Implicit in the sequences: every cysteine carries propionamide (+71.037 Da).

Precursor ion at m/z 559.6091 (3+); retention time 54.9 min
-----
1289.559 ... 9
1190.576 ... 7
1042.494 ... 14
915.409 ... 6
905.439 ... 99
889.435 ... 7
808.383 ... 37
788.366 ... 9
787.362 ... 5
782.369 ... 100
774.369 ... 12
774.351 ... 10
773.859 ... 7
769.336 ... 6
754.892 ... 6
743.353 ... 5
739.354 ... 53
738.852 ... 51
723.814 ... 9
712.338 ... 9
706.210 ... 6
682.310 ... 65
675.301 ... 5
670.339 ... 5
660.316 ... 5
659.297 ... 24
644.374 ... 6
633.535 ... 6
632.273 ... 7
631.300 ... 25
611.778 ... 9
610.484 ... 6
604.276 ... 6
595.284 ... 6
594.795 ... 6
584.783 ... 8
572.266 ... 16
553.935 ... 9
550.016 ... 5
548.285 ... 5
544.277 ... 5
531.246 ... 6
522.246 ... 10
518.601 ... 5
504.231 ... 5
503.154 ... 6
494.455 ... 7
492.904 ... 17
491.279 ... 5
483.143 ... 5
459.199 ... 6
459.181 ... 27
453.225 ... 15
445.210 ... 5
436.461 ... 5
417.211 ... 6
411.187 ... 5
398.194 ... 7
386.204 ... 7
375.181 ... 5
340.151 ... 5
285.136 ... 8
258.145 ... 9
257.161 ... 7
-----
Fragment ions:
- 808.38: y7
- 905.44: y8
- 453.23: y8++
- 1042.49: y9
- 595.28: y10++
- 682.31: y11++
- 738.85: y12++
- 492.90: y12+++
- 782.37: y13++
- 257.16: y2-H2O
- 258.15: y2-NH3
- 386.20: y3-H2O
- 773.86: y13-NH3++
- 584.78: b10-H2O++
- 553.94: precursor-NH3+++
- 285.14: internal FH
- 459.18: internal CFH
- 572.27: internal LCFH
- 739.35: y12++ iso1
Suggested sequence: LSLCFHPPGYSEQK
Probability: 0.99
Intensity explained: 63%
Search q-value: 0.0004
Source protein: Guanine nucleotide-binding protein-like 1 (GNL1, P36915)
Organism: Homo sapiens
Precursor neutral mass: 1675.805 Da

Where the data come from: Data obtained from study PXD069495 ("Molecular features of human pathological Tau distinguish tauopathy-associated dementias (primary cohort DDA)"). Sampled organism(s): Homo sapiens. Conditions of this sample: material: cerebral cortex; clinical group: chronic traumatic encephalopathy; extract: sarkosyl-insoluble fraction. Enzyme used for proteolysis: trypsin. Note that the instrument was timsTOF Pro.